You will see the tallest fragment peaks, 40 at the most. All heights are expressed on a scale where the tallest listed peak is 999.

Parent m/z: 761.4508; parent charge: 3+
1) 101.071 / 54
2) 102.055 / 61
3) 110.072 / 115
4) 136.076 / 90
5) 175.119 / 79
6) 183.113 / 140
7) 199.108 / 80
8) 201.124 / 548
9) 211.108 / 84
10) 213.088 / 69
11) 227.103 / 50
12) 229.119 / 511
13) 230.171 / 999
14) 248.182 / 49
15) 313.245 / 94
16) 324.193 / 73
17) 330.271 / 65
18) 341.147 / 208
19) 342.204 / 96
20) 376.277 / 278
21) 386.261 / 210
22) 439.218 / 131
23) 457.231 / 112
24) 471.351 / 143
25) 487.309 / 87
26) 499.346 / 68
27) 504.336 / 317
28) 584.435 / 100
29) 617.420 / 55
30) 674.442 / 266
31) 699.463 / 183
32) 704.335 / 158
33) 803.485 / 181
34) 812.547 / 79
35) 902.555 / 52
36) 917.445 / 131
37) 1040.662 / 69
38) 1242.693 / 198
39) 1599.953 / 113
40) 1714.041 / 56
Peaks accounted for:
cleaved tag 230.171
a2 201.124
b2 229.119
y2 504.336
y1 376.277
y4 674.442
int PDQ 341.147
y9 1242.693
int DLLK(+229.16) 699.463
y5 803.485
int LK(+229.16) 471.351
b4-H2O 439.218
y10 1599.953
b4 457.231
int LLK(+229.16) 584.435
b3 342.204
y2-NH3 487.309
b2-H2O 211.108
b3-H2O 324.193
int PD 213.088
b7 1040.662
a1 102.055
y3 617.420
Imm-Q 101.071
y6 902.555
Sequence: EVIDLLK(+229.16)PDQVEGIQK(+229.16)
Probability correct: 0.99
Formula: C97[13C]8H178N22[15N]2O31
Monoisotopic mass: 2281.3299 Da
Precursor mass error: +0.3 ppm
Bonds covered: 11 of 15
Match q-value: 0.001
Taxon: Homo sapiens
Precursor neutral mass: 2281.331 Da
Residues the ladder does not order: E1-V2, P8-Q10

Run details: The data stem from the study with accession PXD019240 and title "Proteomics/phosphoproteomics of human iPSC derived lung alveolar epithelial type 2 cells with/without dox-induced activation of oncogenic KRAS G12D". Organism(s): Homo sapiens. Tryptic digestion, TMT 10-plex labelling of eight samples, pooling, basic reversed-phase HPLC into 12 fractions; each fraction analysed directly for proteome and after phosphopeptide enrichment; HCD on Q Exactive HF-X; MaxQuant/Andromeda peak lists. Experimental condition: strain: iPSC line with NKX2-1 GFP and SFTPC tdTomato reporters; material: iPSC-derived alveolar epithelial type 2 cells; genotype: doxycycline-inducible KRAS G12D in AAVS1; extract: whole proteome; tmt mix: doxycycline vs vehicle. The peptides come from proteins digested with trypsin. Tandem mass spectra were obtained on Q Exactive HF-X. Fragments with a clear isotope pattern were recalculated as singly charged ions.